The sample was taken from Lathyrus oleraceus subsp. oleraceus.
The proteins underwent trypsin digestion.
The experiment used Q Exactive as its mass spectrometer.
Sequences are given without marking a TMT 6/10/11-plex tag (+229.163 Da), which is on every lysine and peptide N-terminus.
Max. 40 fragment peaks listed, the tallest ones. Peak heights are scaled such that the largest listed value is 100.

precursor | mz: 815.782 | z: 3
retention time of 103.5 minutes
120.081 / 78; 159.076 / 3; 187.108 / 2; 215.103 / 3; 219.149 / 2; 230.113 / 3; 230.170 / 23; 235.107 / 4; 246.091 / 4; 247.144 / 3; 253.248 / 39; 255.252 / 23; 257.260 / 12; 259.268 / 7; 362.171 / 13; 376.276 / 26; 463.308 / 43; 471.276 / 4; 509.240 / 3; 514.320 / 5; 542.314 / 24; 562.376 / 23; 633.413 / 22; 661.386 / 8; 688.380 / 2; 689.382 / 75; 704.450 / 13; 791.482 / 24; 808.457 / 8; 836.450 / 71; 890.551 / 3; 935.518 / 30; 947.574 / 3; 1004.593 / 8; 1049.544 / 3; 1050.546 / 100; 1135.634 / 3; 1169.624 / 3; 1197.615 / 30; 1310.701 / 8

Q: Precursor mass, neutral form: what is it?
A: 2444.324 Da, which is the difference m/z − 1.00728 multiplied by 3.

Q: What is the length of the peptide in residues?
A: A total of 20 residues.

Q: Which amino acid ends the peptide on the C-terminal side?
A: Lysine, symbol K.

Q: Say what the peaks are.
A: 1050.546 b8; 120.081 F immonium; 689.382 b5; 836.450 b6; 463.308 y2; 1197.615 b9; 935.518 b7; 376.276 y1; 542.314 b4; 791.482 y6; 562.376 y3; 230.170 whole tag; 633.413 y4; 362.171 int. FVD; 704.450 y5; 1310.701 b10; 1004.593 y9; 661.386 a5; 808.457 a6; 514.320 a4; 471.276 b3; 246.091 int. MGG; 230.113 int. SAA; 1169.624 a9; 890.551 y7; 1135.634 y10; 159.076 int. SA; 509.240 int. FFVD; 215.103 int. VD; 947.574 y8; 247.144 int. FV; 219.149 int. FV-28; 187.108 int. VS

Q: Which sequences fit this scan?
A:
1. GPSAFFVDFLMGGVSAAVSK - high

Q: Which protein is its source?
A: ADP/ATP translocase (KIW84_073782, A0A9D4ZZ34, Pisum sativum), residues 67 to 86.